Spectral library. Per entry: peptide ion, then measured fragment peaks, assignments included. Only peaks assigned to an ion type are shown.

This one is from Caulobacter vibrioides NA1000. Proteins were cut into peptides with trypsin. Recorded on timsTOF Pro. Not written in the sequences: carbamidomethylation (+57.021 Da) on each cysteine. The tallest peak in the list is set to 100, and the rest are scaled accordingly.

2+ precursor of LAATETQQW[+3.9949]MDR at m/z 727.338
1269.548	77.4 y10
1198.516	71.7 y9
1097.465	58.4 y8
968.425	100.0 y7
867.376	68.4 y6
843.423	32.5 b8
739.312	70.4 y5
715.370	8.6 b7
697.341	10.3 b7-18
662.283	13.5 y11-17^2+
635.283	23.9 y10^2+
626.274	29.0 y10-18^2+
611.259	25.8 y4
594.228	25.8 y4-17
549.237	22.6 y8^2+
484.714	10.3 y7^2+
468.252	9.4 b5-18
421.189	42.4 y3
357.213	16.7 b4
339.203	30.1 b4-18
256.166	23.1 b3
Estimated probability: 0.90

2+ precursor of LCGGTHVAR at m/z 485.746
970.487	34.8 p
857.402	89.9 y8
840.379	23.0 y8-17
839.390	1.8 y8-18
725.337	1.7 b7
697.373	100.0 y7
680.344	5.2 y7-17
679.367	1.6 y7-18
640.352	17.9 y6
626.272	5.0 b6
598.273	1.4 a6
583.326	3.3 y5
482.283	11.0 y4
420.200	4.1 y8-18^2+
349.187	2.8 y7^2+
345.221	6.6 y3
320.680	2.3 y6^2+
274.121	4.2 b2
246.155	5.4 y2
246.124	2.5 a2
218.057	1.3 internal CG
Estimated probability: 0.99

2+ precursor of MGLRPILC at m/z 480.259
828.463	79.5 y7
781.476	71.2 b7
771.446	8.3 y6
764.445	5.1 b7-17
668.390	100.0 b6
658.372	11.3 y5
640.393	42.9 a6
555.312	6.1 b5
502.271	11.3 y4
458.256	15.3 b4
430.257	4.6 a4
327.212	7.4 internal GLR
Estimated probability: 0.99

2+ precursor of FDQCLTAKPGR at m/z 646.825
1292.640	100.0 p
1030.541	13.5 y9
902.486	8.0 y8
818.345	3.9 b7-18
765.323	2.0 b6
742.457	11.2 y7
664.271	1.7 b5
638.299	2.7 p-17^2+
629.368	19.3 y6
573.287	5.3 y10^2+
551.191	6.1 b4
534.160	2.4 b4-17
528.322	13.9 y5
517.204	1.7 internal DQCL
507.261	2.8 y9-17^2+
506.772	5.9 y9-18^2+
457.288	7.8 y4
404.123	1.5 internal DQC
391.164	2.0 b3
329.190	9.3 y3
263.100	3.3 b2
Estimated probability: 0.99

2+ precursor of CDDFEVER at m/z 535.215
909.390	40.9 y7
891.380	7.3 y7-18
794.365	100.0 y6
777.333	6.4 y6-17
679.339	66.6 y5
532.270	72.2 y4
514.261	16.6 y4-18
403.231	31.2 y3
391.090	55.1 b3
304.157	22.5 y2
276.066	16.8 b2
258.054	5.8 b2-18
Estimated probability: 0.99